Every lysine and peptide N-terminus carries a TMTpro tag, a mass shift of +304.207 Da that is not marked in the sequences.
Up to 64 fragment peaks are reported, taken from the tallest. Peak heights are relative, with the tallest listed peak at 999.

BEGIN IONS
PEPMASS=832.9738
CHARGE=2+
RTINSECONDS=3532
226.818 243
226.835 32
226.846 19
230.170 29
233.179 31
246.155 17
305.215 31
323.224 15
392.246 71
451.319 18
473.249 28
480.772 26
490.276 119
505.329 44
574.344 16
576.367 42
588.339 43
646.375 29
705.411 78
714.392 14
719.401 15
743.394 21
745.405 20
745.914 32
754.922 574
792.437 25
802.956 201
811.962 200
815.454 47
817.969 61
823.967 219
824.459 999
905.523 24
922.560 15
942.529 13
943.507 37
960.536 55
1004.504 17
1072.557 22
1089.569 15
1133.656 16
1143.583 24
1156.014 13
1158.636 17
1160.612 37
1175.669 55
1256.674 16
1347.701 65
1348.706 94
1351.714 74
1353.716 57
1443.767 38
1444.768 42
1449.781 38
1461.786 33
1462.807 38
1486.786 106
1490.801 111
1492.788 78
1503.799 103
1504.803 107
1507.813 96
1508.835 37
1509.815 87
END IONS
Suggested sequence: SIAESLNRPFAR [high, 99%]
Chemical formula: C67[13C]7H122N20[15N]2O21
Theoretical neutral mass: 1663.9330 Da
Mass error: +0.0 ppm
Taxon: Bdellovibrio bacteriovorus
Identified fragments: 246.155 (y2), 305.215 (cleaved tag), 392.246 (b1), 473.249 (y4-NH3), 480.772 (y8++), 490.276 (y4), 505.329 (b2), 576.367 (b3), 588.339 (b8++), 646.375 (y5), 705.411 (b4), 743.394 (y6-NH3), 745.914 (b11++), 792.437 (b5), 823.967 (p-H2O++), 824.459 (p-NH3++), 905.523 (b6), 942.529 (y8-H2O), 943.507 (y8-NH3), 960.536 (y8), 1072.557 (y9-NH3), 1089.569 (y9), 1143.583 (y10-NH3), 1158.636 (b8-NH3), 1160.612 (y10), 1175.669 (b8), 1256.674 (y11-NH3)

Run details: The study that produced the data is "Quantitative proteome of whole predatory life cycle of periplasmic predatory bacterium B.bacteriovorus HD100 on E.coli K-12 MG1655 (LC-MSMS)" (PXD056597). This sample is of Bdellovibrio bacteriovorus HD100 origin. Recorded for this sample: strain: HD100 and K-12 MG1655; material: cell pellet; genotype: wild type; medium: Ca/HEPES buffer. Digestion was done with trypsin. These spectra were measured on Orbitrap Fusion Lumos.